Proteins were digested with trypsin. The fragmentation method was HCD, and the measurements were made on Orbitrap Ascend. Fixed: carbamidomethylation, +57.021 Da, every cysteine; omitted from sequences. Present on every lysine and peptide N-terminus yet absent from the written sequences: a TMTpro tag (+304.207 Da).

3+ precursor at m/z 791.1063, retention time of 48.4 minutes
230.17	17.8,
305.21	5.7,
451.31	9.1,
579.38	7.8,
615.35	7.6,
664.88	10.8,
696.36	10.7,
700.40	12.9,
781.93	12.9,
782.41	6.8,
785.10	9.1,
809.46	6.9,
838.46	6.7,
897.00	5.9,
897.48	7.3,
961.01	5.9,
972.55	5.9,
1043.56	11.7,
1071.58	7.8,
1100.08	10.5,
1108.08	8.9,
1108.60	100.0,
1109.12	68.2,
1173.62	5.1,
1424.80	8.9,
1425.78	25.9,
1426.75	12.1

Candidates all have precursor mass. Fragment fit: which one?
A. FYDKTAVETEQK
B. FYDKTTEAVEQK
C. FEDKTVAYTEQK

Which one? C, FEDKTVAYTEQK. How many b and y ions does each candidate match? 8 for A, 6 for B and 12 for C.

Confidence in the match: secure
Matched peaks: 451.31 y1, 579.38 y2, 809.46 y4, 972.55 y5, 1043.56 y6, 696.36 b3, 615.35 b5++, 664.88 b6++, 700.40 b7++, 781.93 b8++, 897.00 b10++, 961.01 b11++, 785.10 precursor-H2O+++, 305.21 whole tag